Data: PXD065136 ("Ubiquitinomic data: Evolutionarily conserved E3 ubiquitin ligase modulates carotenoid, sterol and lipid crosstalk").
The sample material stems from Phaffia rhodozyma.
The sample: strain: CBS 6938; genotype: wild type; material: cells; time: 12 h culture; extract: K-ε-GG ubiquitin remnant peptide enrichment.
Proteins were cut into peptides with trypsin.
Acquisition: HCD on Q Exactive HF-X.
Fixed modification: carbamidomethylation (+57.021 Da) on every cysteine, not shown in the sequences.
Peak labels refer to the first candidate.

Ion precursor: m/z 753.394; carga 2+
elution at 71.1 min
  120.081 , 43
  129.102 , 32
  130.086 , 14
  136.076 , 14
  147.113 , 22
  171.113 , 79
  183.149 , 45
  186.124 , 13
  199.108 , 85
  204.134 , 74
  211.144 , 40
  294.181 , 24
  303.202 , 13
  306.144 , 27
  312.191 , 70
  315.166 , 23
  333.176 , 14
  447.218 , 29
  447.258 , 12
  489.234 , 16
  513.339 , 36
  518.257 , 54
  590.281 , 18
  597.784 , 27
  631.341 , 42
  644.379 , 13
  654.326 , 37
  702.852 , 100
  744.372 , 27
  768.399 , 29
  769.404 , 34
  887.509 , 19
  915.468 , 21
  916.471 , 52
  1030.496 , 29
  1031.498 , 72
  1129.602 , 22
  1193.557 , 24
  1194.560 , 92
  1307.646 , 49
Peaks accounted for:
* 120.081 = imm(F)
* 129.102 = y1-H2O
* 130.086 = y1-NH3
* 147.113 = y1
* 303.202 = y3
* 306.144 = b3
* 513.339 = y5
* 644.379 = y6
* 887.509 = y9
* 1129.602 = y12
Call: TGFAGGQSGVMPIGVK (confidence 90%)
PTMs: none; Molecular formula: C66H108N18O20S; Intensity explained: 16%; Cleavages seen: 7 of 15; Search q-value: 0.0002; Species: Phaffia rhodozyma; Precursor neutral mass: 1504.773 Da; Order not shown by the fragments: T1-F3, G5-Q7, S8-V10, P12-I13, G14-V15